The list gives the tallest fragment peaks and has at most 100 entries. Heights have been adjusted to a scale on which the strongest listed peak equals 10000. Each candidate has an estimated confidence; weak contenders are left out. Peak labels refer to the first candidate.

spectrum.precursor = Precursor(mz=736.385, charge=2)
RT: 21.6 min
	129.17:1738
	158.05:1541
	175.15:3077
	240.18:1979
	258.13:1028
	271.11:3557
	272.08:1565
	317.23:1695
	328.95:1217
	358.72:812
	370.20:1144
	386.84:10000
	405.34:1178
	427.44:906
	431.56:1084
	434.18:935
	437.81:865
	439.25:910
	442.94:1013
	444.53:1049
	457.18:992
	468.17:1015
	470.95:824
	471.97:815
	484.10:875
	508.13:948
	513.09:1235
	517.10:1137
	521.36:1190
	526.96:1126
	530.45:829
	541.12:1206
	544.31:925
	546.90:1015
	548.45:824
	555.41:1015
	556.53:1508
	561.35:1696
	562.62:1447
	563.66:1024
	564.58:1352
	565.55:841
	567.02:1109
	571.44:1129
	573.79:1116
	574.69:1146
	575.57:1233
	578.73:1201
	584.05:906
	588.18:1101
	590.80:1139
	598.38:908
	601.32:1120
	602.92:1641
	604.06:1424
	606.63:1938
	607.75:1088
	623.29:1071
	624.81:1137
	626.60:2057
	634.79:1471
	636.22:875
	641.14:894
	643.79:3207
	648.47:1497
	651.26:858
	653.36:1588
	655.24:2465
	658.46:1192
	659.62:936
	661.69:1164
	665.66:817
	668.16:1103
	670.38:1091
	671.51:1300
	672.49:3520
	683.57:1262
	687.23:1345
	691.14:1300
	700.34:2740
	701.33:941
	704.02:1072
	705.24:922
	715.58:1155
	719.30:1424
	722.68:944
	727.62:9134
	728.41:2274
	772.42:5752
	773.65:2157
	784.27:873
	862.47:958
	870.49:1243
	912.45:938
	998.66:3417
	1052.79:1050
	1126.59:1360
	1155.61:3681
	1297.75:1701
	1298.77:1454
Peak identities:
- 175.15: y1+ +R
- 317.23: y3+ +AA
- 715.58: y6+ +RLE
- 772.42: y7+ +G
- 386.84: y7++
- 643.79: y13++
- 258.13: b3+ +VSA
- 457.18: b5+ +AQ
- 700.34: b8+ +GAD
- 1155.61: b12+
- 1297.75: b14+ +AA
- 870.49: y8-NH3+
- 1126.59: y11-NH3+
- 240.18: b3-H2O+
- 439.25: b5-H2O+
- 727.62: p-H2O++
- 701.33: b8+ isotope
- 1298.77: b14+ isotope
Best hit: VSAAQGADGRLEAAR (99%)
Modifications: none; Formula: C59H102N22O22; Intensity explained: 33%; Cleavages seen: 7 of 14; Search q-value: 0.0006; Observed mass: 1470.755 Da; Stretches of unproven order: V1-S2, A4-Q5, G6-D8, R10-E12

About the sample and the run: The material is from Methylorubrum extorquens PA1. Experimental condition: strain: PA1; material: bacterial cells. enzyme=trypsin. Acquisition: HCD on Orbitrap Fusion. Fragments were measured at unit resolution, so match them within 0.5 m/z.